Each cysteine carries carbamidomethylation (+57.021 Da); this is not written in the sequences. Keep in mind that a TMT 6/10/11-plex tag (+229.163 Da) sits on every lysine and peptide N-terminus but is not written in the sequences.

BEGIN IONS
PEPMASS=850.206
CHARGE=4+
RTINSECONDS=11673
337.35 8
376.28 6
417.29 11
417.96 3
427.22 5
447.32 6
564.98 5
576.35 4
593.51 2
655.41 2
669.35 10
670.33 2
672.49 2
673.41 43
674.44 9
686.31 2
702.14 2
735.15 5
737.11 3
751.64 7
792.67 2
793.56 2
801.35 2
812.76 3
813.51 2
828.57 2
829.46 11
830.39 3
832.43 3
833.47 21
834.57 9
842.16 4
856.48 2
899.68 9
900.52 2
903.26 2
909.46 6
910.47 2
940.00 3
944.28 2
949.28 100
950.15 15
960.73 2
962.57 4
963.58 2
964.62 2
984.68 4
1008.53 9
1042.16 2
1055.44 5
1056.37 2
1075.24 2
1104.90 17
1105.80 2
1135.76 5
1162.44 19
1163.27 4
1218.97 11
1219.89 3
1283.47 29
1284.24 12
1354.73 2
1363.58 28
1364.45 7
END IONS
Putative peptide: LEGELKGPSVDVDVPDVDLECPEAK (confidence 99%)
Mods: only the fixed ones; Elemental formula: C140[13C]12H248N31[15N]3O50S; Calculated mass: 3396.7943 Da; Bond coverage: 13 of 24; From protein: AHNAK nucleoprotein (Ahnak, A0ABK0LFP9); Species: Rattus norvegicus; Observed mass: 3396.795 Da; Residues the ladder does not order: L1-K6, G7-V10, D11-V12, P15-V17
Explained peaks: b_14++ at 949.28, y_4+ at 673.41, b_20++ at 1283.47, b_21++ at 1363.58, y_5+ at 833.47, b_18++ at 1162.44, b_17++ at 1104.90, b_19++ at 1218.97, y_5++ at 417.29, b_13++ at 899.68, y_4+ isotope at 674.44, y_5+ isotope at 834.57, y_4++ at 337.35, y_1+ at 376.28, y_2+ at 447.32, b_10++ at 735.15, b_6++ at 564.98, y_19++ at 1135.76, b_12++ at 842.16, y_6+ at 962.57, y_3+ at 576.35, y_6+ isotope at 963.58, y_4-H2O+ at 655.41

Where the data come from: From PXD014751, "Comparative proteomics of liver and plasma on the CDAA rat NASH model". The sample analysed here came from Rattus norvegicus. Rats were fed a choline-deficient L-amino acid-defined (CDAA) diet with cholesterol to induce NASH or a choline-supplemented (CSAA) control diet, and liver and plasma were profiled by TMT proteomics at 12 weeks to find fibrosis-predictive plasma biomarkers. Healthy and diseased animals were distributed equally across TMT plexes, and the results were integrated with liver RNA-Seq and histology. Sample conditions: strain: Han Wistar (RjHan:WI); time: 12 weeks on diet; diet: CDAA and CSAA animals mixed in one TMT plex. Digestion of the proteins employed trypsin. Spectra from Orbitrap Fusion Lumos, fragmentation method CID. MS2 resolution: low (0.5 m/z tolerance).